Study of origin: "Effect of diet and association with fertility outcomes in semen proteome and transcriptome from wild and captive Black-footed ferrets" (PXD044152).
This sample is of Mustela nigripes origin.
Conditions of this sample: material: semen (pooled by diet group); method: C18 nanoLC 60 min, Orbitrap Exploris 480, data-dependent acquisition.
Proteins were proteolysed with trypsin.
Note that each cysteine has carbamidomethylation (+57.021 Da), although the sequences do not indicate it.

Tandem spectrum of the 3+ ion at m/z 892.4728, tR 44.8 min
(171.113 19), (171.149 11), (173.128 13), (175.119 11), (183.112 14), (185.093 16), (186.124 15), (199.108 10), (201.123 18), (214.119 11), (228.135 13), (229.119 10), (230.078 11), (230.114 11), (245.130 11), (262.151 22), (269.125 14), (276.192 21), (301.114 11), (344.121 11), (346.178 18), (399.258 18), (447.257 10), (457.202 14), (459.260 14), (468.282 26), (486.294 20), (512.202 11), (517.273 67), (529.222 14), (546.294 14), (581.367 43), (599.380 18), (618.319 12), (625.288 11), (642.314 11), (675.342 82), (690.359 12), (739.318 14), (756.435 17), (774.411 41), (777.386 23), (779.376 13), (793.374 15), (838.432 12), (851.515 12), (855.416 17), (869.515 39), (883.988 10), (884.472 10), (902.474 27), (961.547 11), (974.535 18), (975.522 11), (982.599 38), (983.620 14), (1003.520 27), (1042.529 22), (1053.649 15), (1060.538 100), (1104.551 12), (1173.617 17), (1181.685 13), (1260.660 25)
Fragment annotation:
mz,ion
171.113,a2
173.128,internal-IS-CO
175.119,y1
183.112,internal-IS-H2O
185.093,internal-SP
199.108,b2
201.123,internal-IS
228.135,internal-QV
230.114,internal-TQ
245.130,internal-PF
346.178,b3
459.260,b4
517.273,y5
546.294,b5
618.319,y6
675.342,y7
756.435,b7
774.411,y8
869.515,b8
902.474,y9
982.599,b9
1003.520,y10
1042.529,y11-H2O
1060.538,y11
1173.617,y12
1181.685,b11
1260.660,y13
Possible peptides:
  TPFISPLLIAQSM(+15.99)SIGTQVGTPTSGR, 0.99
PTMs: oxidation on M13 | Calculated monoisotopic mass: 2674.4000 Da | Share of listed intensity explained: 56%